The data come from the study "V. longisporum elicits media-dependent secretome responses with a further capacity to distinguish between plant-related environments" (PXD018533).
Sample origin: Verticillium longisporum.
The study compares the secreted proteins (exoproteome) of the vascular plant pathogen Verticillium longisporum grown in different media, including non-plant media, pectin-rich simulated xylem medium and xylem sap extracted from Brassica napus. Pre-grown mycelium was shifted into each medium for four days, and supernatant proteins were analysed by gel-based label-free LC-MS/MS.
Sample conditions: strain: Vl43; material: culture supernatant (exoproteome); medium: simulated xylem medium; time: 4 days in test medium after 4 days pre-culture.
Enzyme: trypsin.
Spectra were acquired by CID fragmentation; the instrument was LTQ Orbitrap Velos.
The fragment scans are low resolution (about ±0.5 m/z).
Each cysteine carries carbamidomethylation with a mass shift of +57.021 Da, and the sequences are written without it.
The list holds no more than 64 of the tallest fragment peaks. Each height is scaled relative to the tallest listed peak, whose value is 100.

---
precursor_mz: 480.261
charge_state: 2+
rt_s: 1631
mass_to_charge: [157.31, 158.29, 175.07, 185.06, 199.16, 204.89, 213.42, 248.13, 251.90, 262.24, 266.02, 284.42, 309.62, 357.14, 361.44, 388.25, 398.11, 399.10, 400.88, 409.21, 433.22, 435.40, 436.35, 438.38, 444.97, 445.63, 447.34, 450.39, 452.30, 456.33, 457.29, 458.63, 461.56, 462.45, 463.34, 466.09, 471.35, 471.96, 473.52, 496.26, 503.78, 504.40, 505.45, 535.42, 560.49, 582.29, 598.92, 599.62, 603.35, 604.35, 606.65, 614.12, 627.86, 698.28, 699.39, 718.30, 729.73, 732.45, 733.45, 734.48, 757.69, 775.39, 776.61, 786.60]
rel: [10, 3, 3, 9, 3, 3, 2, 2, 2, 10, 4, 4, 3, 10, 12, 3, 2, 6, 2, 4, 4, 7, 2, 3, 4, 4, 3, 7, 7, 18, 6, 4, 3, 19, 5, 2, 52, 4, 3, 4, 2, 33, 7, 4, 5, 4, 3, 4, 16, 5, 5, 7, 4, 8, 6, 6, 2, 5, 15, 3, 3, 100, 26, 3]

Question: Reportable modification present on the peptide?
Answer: Yes. To report: methylation on E6.

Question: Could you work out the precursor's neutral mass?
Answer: Neutral mass: 958.507 Da; formula: (m/z − 1.00728) × 2.

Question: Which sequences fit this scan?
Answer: ALGDVE[+14.0157]VSR
Assignment confidence: highly likely, 90%

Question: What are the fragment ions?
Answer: [(157.31, "a2 or y1-H2O"), (175.07, "y1"), (185.06, "b2"), (262.24, "y2"), (357.14, "b4"), (361.44, "y3"), (456.33, "b5"), (457.29, "b5 isotope"), (471.35, "precursor-H2O 2+"), (504.40, "y4"), (505.45, "y4 isotope"), (603.35, "y5"), (604.35, "y5 isotope"), (698.28, "b7"), (718.30, "y6"), (775.39, "y7")]

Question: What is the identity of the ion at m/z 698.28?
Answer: The m/z 698.28 peak is b7, meaning the first 7 residues (ALGDVEV), charge 1+.

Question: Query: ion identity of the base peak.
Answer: It is y7 at m/z 775.39: the last 7 residues (GDVEVSR), charge 1+.